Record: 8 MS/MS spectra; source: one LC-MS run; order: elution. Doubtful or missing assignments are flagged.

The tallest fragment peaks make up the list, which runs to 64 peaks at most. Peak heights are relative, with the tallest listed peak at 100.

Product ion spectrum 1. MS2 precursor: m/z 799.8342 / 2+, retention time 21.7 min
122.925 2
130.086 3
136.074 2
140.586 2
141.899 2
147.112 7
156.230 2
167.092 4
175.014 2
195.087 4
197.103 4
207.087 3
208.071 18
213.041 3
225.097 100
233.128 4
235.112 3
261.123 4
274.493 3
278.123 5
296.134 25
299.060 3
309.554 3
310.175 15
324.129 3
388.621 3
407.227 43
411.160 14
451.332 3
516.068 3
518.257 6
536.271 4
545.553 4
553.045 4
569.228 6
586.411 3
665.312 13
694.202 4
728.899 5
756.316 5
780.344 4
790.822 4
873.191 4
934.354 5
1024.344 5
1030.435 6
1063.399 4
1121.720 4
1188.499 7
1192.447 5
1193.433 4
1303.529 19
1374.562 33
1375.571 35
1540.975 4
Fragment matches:
147.112	y(1)
310.175	y(2)
407.227	y(3)
536.271	y(4)
665.312	y(5)
780.344	y(6)
1030.435	y(8)
1188.499	y(10)
1303.529	y(11)
1374.562	y(12)
756.316	y(13)(2+)
225.097	b(2)
296.134	b(3)
411.160	b(4)
569.228	b(6)
934.354	b(9)
1063.399	b(10)
1192.447	b(11)
130.086	y(1)-NH3
518.257	y(4)-H2O
207.087	b(2)-H2O
278.123	b(3)-H2O
197.103	a(2)
790.822	p-H2O(2+)
233.128	internal PY-CO
261.123	internal PY
324.129	internal HAD
136.074	imm(Y)
1375.571	y(12) isotope
Rank 1: SHADGTSYDEEPYK (99%)
Modifications: none
Explained intensity: 79%
Cleavages seen: 11 of 13

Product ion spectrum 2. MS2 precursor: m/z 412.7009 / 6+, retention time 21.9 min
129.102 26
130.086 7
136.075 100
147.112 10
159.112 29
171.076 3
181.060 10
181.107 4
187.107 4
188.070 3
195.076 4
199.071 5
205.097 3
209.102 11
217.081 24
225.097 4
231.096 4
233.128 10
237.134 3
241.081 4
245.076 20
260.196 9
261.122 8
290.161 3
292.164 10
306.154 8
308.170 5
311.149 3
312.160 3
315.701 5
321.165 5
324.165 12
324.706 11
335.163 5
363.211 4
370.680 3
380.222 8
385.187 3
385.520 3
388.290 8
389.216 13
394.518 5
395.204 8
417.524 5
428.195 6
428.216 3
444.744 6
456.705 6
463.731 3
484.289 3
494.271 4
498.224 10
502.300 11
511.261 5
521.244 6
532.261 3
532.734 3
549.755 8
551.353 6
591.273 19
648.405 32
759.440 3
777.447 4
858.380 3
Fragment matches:
147.112	y(1)
260.196	y(2)
388.290	y(3)
551.353	y(4)
648.405	y(5)
324.706	y(5)(2+)
777.447	y(6)
511.261	y(8)(2+)
187.107	b(2)
324.165	b(3)
395.204	b(4)
494.271	b(5)
428.216	b(8)(2+)
463.731	b(9)(2+)
521.244	b(10)(2+)
549.755	b(11)(2+)
129.102	y(1)-H2O
130.086	y(1)-NH3
759.440	y(6)-H2O
380.222	y(6)-H2O(2+)
444.744	y(7)-H2O(2+)
306.154	b(3)-H2O
591.273	b(12)-H2O(2+)
159.112	a(2)
181.107	internal HA-CO
209.102	internal HA
217.081	internal DE-CO
225.097	internal HS
233.128	internal PY-CO
237.134	internal VH
245.076	internal DE
261.122	internal PY
292.164	internal YK
308.170	internal VHA
389.216	internal PYK
502.300	internal PYKI
136.075	imm(Y)
Rank 1: SVHAVHSHADGTSYDEEPYKIK as its M+1 isotope (99%)
Modifications: none
Explained intensity: 80%
Cleavages seen: 15 of 21

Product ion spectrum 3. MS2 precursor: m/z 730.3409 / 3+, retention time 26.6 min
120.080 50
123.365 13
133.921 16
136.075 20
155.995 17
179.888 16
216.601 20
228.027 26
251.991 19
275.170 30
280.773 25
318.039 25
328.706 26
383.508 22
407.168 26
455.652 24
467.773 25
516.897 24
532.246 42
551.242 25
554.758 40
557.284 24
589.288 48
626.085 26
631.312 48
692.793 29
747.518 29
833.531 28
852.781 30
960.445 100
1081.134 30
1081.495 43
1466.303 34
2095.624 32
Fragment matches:
275.170	y(2)
589.288	y(5)
1081.495	y(9)
532.246	b(5)
631.312	b(6)
960.445	b(9)
120.080	imm(F)
136.075	imm(Y)
Rank 1: RSNSSVTNNFSNQYAQDQK as its M+1 isotope (90%)
Modifications: none
Explained intensity: 37%
Cleavages seen: 6 of 18

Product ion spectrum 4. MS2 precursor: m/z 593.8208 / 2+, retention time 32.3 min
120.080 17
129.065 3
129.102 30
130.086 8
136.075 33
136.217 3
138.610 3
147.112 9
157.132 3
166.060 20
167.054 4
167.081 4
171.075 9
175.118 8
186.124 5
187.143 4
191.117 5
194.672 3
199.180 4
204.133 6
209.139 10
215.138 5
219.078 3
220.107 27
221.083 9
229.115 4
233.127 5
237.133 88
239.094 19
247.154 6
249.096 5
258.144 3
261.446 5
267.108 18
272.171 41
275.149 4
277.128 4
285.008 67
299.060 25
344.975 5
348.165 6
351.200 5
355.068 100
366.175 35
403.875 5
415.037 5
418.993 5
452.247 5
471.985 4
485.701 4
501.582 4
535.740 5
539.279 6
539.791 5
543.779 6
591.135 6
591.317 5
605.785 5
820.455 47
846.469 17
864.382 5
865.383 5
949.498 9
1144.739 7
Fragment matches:
147.112	y(1)
204.133	y(2)
351.200	y(3)
452.247	y(4)
539.279	y(5)
820.455	y(8)
949.498	y(9)
543.779	y(10)(2+)
237.133	b(2)
366.175	b(3)
129.102	y(1)-H2O
130.086	y(1)-NH3
186.124	y(2)-H2O
348.165	b(3)-H2O
209.139	a(2)
120.080	imm(F)
Rank 1: VHEPAISTFGK as its M+1 isotope (99%)
Modifications: none
Explained intensity: 35%
Cleavages seen: 8 of 10

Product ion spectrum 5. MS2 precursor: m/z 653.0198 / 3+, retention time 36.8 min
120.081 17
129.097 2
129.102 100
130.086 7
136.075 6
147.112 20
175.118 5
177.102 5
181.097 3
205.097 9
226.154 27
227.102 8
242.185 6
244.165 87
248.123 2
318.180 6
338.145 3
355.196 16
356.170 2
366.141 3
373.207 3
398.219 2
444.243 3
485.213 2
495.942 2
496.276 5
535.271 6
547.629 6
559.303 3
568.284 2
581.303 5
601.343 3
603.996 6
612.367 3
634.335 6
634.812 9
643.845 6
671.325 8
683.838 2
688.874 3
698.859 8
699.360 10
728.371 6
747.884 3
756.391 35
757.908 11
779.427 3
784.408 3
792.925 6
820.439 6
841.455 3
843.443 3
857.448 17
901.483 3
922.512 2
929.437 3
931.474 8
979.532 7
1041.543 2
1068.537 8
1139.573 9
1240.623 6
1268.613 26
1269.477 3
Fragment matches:
147.112	y(1)
244.165	y(2)
373.207	y(3)
444.243	y(4)
581.303	y(5)
728.371	y(6)
841.455	y(7)
756.391	y(12)(2+)
820.439	y(13)(2+)
603.996	y(15)(3+)
205.097	b(2)
318.180	b(3)
922.512	b(8)
688.874	b(11)(2+)
792.925	b(13)(2+)
857.448	b(14)(2+)
129.102	y(1)-H2O
130.086	y(1)-NH3
226.154	y(2)-H2O
355.196	y(3)-H2O
634.335	y(10)-H2O(2+)
698.859	y(11)-H2O(2+)
784.408	b(13)-NH3(2+)
177.102	a(2)
227.102	internal PE
242.185	internal IK
338.145	internal HAE
356.170	internal FHA
398.219	internal IFH
485.213	internal FHAE
671.325	internal PEIHH[Carbamidomethyl]
120.081	imm(F)
699.360	y(11)-H2O(2+) isotope
Rank 1: FGIKPEIHH[Carbamidomethyl]IFHAEPK (30%); or FGIKPEIH[Carbamidomethyl]HIFHAEPK (30%); or FGIKPE[Carbamidomethyl]IHHIFHAEPK (10%); or other (30%)

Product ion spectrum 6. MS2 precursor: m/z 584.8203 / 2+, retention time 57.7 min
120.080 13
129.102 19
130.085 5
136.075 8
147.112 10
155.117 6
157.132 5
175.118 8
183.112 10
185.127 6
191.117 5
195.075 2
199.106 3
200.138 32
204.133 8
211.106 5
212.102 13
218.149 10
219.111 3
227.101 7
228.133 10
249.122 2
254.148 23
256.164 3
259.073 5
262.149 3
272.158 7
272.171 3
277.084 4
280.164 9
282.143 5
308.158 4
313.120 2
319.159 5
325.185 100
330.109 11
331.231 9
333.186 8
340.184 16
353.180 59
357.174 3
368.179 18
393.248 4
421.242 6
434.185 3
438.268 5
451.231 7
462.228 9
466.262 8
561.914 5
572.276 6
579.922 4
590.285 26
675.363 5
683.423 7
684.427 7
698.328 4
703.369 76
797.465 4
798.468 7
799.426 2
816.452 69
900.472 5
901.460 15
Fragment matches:
175.118	y(1)
262.149	y(2)
333.186	y(3)
462.228	y(4)
590.285	y(5)
703.369	y(6)
816.452	y(7)
211.106	b(2)
282.143	b(3)
353.180	b(4)
466.262	b(5)
572.276	y(5)-H2O
799.426	y(7)-NH3
183.112	a(2)
254.148	a(3)
325.185	a(4)
438.268	a(5)
157.132	internal AL-CO
185.127	internal AL
256.164	internal AAL
Rank 1: LD[Dehydrated]AALLQEASR (85%); or other (15%)
Modifications: dehydration on D2
Explained intensity: 57%
Cleavages seen: 9 of 10

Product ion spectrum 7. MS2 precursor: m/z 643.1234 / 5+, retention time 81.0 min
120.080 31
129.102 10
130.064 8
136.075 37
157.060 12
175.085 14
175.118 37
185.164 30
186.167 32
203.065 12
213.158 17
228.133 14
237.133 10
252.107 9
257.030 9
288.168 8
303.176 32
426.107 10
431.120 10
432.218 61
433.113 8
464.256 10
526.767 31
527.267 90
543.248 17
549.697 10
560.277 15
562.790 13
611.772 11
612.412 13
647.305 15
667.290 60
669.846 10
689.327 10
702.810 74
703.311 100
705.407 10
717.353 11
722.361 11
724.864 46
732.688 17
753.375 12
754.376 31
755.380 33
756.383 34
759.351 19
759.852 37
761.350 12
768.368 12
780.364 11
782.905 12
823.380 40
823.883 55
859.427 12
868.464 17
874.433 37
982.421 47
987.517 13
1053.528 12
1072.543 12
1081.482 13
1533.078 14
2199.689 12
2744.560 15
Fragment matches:
175.118	y(1)
303.176	y(2)
432.218	y(3)
560.277	y(4)
647.305	y(5)
761.350	y(6)
874.433	y(7)
987.517	y(8)
562.790	y(9)(2+)
782.905	y(13)(2+)
203.065	b(2)
982.421	b(8)
1081.482	b(9)
667.290	b(11)(2+)
702.810	b(12)(2+)
759.351	b(13)(2+)
823.380	b(14)(2+)
543.248	y(4)-NH3
724.864	y(12)-NH3(2+)
228.133	internal QV
237.133	internal VH
252.107	internal NH
464.256	internal VNHL
120.080	imm(F)
136.075	imm(Y)
703.311	b(12)(2+) isotope
759.852	b(13)(2+) isotope
823.883	b(14)(2+) isotope
Rank 1: SDTYRFPDVHDAIQVQVNHLLNSQEQR as its M+2 isotope (98%)
Modifications: none
Explained intensity: 59%
Cleavages seen: 16 of 26

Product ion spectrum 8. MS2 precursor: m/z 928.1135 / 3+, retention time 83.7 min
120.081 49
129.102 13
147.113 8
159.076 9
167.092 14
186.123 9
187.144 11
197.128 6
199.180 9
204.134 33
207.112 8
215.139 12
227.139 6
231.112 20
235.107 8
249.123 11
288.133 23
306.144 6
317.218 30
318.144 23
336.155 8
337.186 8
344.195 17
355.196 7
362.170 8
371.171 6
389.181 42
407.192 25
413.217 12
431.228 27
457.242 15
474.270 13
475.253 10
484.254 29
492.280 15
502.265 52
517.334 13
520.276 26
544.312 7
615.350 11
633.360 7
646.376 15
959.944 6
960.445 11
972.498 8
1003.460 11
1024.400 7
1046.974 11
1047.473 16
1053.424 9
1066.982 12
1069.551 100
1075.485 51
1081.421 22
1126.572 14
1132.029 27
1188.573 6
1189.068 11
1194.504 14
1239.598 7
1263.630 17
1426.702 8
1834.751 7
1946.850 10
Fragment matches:
147.113	y(1)
204.134	y(2)
317.218	y(3)
517.334	y(5)
646.376	y(6)
972.498	y(9)
1069.551	y(10)
1263.630	y(11)
1426.702	y(12)
959.944	y(16)(2+)
1003.460	y(17)(2+)
1046.974	y(18)(2+)
1075.485	y(19)(2+)
1132.029	y(20)(2+)
1188.573	y(21)(2+)
159.076	b(2)
306.144	b(3)
407.192	b(4)
520.276	b(5)
633.360	b(6)
129.102	y(1)-H2O
186.123	y(2)-H2O
1066.982	y(19)-NH3(2+)
288.133	b(3)-H2O
389.181	b(4)-H2O
502.265	b(5)-H2O
615.350	b(6)-H2O
492.280	a(5)
187.144	internal TL-CO
197.128	internal TL-H2O
207.112	internal SF-CO
215.139	internal TL
231.112	internal FT-H2O
235.107	internal SF
249.123	internal FT
318.144	internal SFT-H2O
336.155	internal SFT
120.081	imm(F)
960.445	y(16)(2+) isotope
1047.473	y(18)(2+) isotope
1189.068	y(21)(2+) isotope
Rank 1: ASFTLIGSSSFEEYH[Carbamidomethyl]PPNDESLLGK (75%); or other (25%)

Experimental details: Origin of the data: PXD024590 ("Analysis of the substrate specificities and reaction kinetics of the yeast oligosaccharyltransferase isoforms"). The sample analysed here came from Saccharomyces cerevisiae. The study compares the two isoforms of the yeast oligosaccharyltransferase complex, containing either Ost3p or Ost6p, purified from engineered strains that express only one isoform. Mass spectrometry of the purified complexes measured glycosylation site occupancy (after EndoH treatment) and site-specific glycan profiles on the complex glycoproteins Stt3p, Wbp1p and Ost1p. Kinetic assays with synthetic peptides and lipid-linked oligosaccharides were done separately by UPLC. Sample conditions: strain: BY4742 derivative; material: purified oligosaccharyltransferase complex; genotype: OST3 complex only (ost6 deletion, OST3 overexpression, OST4-1D4 tag); extract: tryptic peptides, EndoH deglycosylated. Digestion was done with trypsin. Tandem mass spectra were obtained on Q Exactive by means of HCD fragmentation.